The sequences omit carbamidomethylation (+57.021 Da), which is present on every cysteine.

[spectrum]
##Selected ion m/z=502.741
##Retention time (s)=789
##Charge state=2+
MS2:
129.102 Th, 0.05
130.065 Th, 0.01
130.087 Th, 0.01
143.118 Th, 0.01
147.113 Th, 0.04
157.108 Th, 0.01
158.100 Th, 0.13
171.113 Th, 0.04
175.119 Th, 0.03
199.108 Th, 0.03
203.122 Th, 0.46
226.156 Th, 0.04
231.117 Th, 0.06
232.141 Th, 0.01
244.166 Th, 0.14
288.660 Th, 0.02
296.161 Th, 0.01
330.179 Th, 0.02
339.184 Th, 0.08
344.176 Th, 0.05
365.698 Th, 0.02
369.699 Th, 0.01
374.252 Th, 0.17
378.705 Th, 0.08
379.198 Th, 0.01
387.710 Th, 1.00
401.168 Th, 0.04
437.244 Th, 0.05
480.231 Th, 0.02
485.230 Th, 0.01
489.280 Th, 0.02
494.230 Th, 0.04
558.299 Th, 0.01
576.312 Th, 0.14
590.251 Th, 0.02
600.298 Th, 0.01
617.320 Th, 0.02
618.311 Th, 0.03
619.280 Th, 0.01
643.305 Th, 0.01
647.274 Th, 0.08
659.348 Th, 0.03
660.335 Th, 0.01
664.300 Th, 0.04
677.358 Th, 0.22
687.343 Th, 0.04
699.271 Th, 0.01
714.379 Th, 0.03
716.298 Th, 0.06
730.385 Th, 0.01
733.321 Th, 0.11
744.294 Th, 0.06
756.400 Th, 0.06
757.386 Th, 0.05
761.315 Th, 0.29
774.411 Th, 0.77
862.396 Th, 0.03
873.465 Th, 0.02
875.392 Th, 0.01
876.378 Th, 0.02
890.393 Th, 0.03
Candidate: RCWSGNPK, probability 90%
PTMs: only the fixed ones
Monoisotopic mass: 1003.4658 Da
Share of listed intensity explained: 18%
Backbone bonds with an ion: 4 of 7
Source protein: Urocanate hydratase (Uroc1, Q8VC12)
Position in protein: 634-641
Protein's organism: Mus musculus
Matched peaks: 147.113: y1 | 244.166: y2 | 590.251: b4 | 647.274: b5 | 761.315: b6 | 129.102: y1-H2O | 130.087: y1-NH3 | 226.156: y2-H2O | 744.294: b6-NH3 | 619.280: a5 | 733.321: a6 | 494.230: prec-NH3++

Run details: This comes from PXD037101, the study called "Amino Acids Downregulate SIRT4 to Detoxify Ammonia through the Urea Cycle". The sample was prepared from Mus musculus. The study asks how amino acids regulate ammonia removal and shows that SIRT4 removes lysine carbamylation from ornithine transcarbamylase (OTC K307) to inactivate it. These two runs are carbamyl-lysine-enriched peptide analyses of mouse liver, used to screen for carbamylated proteins. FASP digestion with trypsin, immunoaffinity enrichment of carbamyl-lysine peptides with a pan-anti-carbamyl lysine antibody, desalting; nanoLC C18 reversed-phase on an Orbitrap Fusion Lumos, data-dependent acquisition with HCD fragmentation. Conditions of this sample: material: liver; extract: carbamyl-lysine peptide immunoenrichment. Digested with trypsin. Instrument: Orbitrap Fusion Lumos (fragmentation by HCD).